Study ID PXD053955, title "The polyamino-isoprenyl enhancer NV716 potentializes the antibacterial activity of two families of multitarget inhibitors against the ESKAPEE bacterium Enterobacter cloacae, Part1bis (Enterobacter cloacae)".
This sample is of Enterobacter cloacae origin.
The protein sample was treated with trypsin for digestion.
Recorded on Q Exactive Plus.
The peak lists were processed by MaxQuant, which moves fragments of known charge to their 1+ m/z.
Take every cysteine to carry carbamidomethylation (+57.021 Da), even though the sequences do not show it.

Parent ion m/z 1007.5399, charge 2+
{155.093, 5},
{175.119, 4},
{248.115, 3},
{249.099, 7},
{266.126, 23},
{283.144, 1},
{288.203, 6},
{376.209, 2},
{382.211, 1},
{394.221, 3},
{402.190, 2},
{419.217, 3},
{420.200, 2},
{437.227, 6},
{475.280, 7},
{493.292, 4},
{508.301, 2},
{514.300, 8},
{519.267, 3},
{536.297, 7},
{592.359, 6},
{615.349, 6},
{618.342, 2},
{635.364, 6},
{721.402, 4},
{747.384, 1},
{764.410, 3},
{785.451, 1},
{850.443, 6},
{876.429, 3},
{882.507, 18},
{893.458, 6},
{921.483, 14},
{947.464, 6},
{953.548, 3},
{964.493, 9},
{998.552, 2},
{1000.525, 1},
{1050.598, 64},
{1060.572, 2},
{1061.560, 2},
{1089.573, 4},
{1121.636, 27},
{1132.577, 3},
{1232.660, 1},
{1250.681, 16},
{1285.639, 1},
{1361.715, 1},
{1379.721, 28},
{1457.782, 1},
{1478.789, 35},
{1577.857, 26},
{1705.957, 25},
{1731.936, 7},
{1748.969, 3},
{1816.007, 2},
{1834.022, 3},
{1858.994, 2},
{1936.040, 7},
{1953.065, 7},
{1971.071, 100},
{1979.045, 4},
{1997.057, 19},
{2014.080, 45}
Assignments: 175.119 is y1 +R | 288.203 is y2 +L | 514.300 is y4 +PE | 615.349 is y5 +T | 785.451 is y7 +GI | 882.507 is y8 +P | 953.548 is y9 +A | 1050.598 is y10 +P | 1121.636 is y11 +A | 1250.681 is y12 +E | 1379.721 is y13 +E | 1478.789 is y14 +V | 1577.857 is y15 +V | 1748.969 is y16 +K(+43.01) | 266.126 is b2 +HQ | 437.227 is b3 +K(+43.01) | 536.297 is b4 +V | 635.364 is b5 +V | 764.410 is b6 +E | 893.458 is b7 +E | 964.493 is b8 +A | 1132.577 is b10 +PA | 1232.660 is y12-H2O | 1361.715 is y13-H2O | 1731.936 is y16-NH3 | 1858.994 is y17-H2O | 248.115 is b2-H2O | 249.099 is b2-NH3 | 419.217 is b3-H2O | 420.200 is b3-NH3 | 519.267 is b4-NH3 | 618.342 is b5-NH3 | 747.384 is b6-NH3 | 876.429 is b7-NH3 | 947.464 is b8-NH3 | 508.301 is a4 | 2014.080 is parent
Interpretation: HQK(+43.01)VVEEAPAPGITPELR
Reliability: 90%
Modified residues: carbamylation on K3
Elemental formula: C88H144N26O28
Error: +0.5 ppm
Intensity explained: 62%
Bonds covered: 14 of 17
Measured neutral mass: 2013.065 Da
Stretches of unproven order: H1-Q2, G12-I13, P15-E16